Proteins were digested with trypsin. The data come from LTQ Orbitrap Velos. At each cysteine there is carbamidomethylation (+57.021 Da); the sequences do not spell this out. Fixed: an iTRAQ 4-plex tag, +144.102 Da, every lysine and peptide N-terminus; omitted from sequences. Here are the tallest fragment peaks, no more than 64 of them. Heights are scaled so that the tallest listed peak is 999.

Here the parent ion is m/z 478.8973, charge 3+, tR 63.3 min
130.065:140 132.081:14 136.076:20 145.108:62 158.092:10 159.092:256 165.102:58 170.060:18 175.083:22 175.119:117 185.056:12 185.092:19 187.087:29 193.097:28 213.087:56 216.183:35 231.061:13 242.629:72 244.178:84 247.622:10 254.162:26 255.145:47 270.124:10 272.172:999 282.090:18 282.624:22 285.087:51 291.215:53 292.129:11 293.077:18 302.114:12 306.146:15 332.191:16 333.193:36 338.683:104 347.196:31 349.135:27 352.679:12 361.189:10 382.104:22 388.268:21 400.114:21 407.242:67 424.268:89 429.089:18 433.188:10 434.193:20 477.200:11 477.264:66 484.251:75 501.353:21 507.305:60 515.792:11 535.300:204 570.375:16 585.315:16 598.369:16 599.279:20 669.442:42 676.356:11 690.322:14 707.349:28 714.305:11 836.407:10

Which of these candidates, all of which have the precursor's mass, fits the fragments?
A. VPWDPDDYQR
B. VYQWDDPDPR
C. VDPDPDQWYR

Choice B (VYQWDDPDPR). How many b and y ions match? 2 for A, 10 for B and 2 for C.

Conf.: very high, 99%
Fragment assignments: Y immonium (136.076) | tag ion (145.108) | y1-NH3 (158.092) | W immonium (159.092) | y1 (175.119) | int. DP-CO (185.092) | int. DP (213.087) | a1 (216.183) | int. DD (231.061) | y4 2+ (242.629) | b1 (244.178) | y2-H2O (254.162) | y2-NH3 (255.145) | y2 (272.172) | int. YQ (292.129) | int. WD (302.114) | b2 (407.242) | y4 (484.251) | a3 (507.305) | b3 (535.300) | y5 (599.279) | y6 (714.305) | b5 (836.407)